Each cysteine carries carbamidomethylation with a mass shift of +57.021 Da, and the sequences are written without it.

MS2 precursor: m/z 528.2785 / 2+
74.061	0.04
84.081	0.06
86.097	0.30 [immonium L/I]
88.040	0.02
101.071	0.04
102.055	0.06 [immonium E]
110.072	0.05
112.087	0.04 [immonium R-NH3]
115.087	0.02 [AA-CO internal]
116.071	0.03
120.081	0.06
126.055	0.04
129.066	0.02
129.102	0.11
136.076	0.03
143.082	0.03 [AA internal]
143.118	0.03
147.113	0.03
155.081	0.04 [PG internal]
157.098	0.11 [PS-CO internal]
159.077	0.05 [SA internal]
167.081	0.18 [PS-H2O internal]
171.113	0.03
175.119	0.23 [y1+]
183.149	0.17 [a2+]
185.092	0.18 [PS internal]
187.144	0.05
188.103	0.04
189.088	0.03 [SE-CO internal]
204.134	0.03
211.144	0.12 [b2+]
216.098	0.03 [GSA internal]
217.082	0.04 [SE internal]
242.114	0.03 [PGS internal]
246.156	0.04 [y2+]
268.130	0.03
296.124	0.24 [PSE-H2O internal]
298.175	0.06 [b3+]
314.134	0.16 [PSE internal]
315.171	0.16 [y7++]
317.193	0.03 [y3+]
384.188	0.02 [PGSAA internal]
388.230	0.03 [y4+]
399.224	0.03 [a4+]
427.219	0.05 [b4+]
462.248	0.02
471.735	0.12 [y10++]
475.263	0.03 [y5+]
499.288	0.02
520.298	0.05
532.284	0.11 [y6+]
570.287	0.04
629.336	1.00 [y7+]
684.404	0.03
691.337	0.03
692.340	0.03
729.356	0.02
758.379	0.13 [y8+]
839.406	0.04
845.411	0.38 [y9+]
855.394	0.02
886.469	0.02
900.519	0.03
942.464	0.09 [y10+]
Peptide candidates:
1) LPSEPGSAAAR (high, 99%)
Modified residues: none
Calculated monoisotopic mass: 1054.5407 Da
Share of listed intensity explained: 80%
Bond coverage: 10 of 10
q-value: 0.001
Residues the ladder does not order: none

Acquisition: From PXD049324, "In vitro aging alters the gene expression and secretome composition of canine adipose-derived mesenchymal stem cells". The sample originates from Canis lupus familiaris. Sample details: strain: adipose-derived mesenchymal stem cells; material: secretome (conditioned culture medium); health: healthy donor; medium: serum-free DMEM low glucose, 48 h; extract: TCA/deoxycholate protein precipitation, trypsin digest. Proteins were subjected to digestion with trypsin. Instrument = Q Exactive Plus.